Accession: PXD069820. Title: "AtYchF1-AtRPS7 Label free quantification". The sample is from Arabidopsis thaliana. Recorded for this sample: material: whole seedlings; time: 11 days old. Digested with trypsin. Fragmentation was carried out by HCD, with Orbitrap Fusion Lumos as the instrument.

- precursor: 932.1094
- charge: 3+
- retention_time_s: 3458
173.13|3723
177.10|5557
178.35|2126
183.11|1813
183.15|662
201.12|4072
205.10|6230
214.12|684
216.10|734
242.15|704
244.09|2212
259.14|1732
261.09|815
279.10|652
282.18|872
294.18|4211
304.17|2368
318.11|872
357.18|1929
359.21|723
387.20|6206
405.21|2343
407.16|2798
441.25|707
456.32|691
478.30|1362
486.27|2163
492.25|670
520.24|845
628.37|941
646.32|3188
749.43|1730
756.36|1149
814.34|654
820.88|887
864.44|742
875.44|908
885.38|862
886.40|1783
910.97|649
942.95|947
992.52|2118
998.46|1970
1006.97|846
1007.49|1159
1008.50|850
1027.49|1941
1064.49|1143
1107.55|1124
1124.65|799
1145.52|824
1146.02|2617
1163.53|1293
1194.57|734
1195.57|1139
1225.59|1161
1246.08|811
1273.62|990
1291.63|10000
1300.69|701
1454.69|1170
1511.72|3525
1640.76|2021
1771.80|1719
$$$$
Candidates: {"GFVTVYDQLMEGYPSDQDRDAIFK": 0.99}
Monoisotopic mass: 2793.2956 Da
Mass error: +3.9 ppm
Source protein: Protein THYLAKOID FORMATION 1, chloroplastic (THF1, Q9SKT0)
Species: Arabidopsis thaliana
Observed mass: 2793.306 Da
Termini: one end was not made by the enzyme
Marked peaks:
- int VT-CO, 173.13
- a2, 177.10
- int VT-H2O, 183.11
- int VT, 201.12
- b2, 205.10
- int DQ-CO, 216.10
- int QL, 242.15
- int DQ, 244.09
- int ME, 261.09
- int YD, 279.10
- y2, 294.18
- b3, 304.17
- int MEG, 318.11
- int DQL, 357.18
- b4-H2O, 387.20
- b4, 405.21
- int YDQ, 407.16
- y4, 478.30
- b5-H2O, 486.27
- int YDQL, 520.24
- y11(2+), 646.32
- y6, 749.43
- y13(2+), 756.36
- y14(2+), 820.88
- y15(2+), 886.40
- y16(2+), 942.95
- y8, 992.52
- y17-NH3(2+), 998.46
- y17(2+), 1006.97
- y18(2+), 1064.49
- y9, 1107.55
- y19(2+), 1146.02
- y10, 1194.57
- y21(2+), 1246.08
- y11-H2O, 1273.62
- y11, 1291.63
- y12, 1454.69
- y13, 1511.72
- y14, 1640.76
- y15, 1771.80